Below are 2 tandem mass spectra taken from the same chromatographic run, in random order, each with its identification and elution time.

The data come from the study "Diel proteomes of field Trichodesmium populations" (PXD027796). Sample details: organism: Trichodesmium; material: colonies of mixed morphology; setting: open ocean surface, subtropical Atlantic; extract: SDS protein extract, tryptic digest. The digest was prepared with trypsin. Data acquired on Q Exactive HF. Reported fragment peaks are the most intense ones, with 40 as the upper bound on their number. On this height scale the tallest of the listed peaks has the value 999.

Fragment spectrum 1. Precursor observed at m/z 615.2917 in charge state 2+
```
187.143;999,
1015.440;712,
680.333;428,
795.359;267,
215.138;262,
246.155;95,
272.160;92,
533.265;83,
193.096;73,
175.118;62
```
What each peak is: {"y1": 175.118, "a2": 187.143, "b2": 215.138, "y2": 246.155, "b3": 272.160, "y5": 533.265, "y6": 680.333, "y7": 795.359, "y9": 1015.440}
Call: TLGYDFGTEAR [99%]
tR = 104.2 min

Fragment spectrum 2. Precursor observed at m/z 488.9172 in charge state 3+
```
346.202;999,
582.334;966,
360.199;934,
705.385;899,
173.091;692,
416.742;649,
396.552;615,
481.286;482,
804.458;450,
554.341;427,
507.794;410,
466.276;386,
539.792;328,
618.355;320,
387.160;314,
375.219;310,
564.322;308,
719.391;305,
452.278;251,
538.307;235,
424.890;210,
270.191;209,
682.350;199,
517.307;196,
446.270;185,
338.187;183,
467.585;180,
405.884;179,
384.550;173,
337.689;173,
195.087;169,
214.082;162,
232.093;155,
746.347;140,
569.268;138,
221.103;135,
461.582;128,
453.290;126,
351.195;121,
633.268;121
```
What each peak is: {"y3-H2O": 232.093, "b2": 270.191, "b6-H2O(2+)": 351.195, "b6(2+)": 360.199, "y4": 387.160, "b7(2+)": 416.742, "a4": 453.290, "b8(2+)": 466.276, "parent-CH4SO(3+)": 467.585, "b4": 481.286, "b9(2+)": 539.792, "a5": 554.341, "b5-H2O": 564.322, "y6-CH4SO": 569.268, "b5": 582.334, "y6": 633.268, "y7-CH4SO": 682.350, "b6": 719.391, "y7": 746.347}
Call: RLPNTHLVM(+15.99)HGSS [99%]
tR = 45.1 min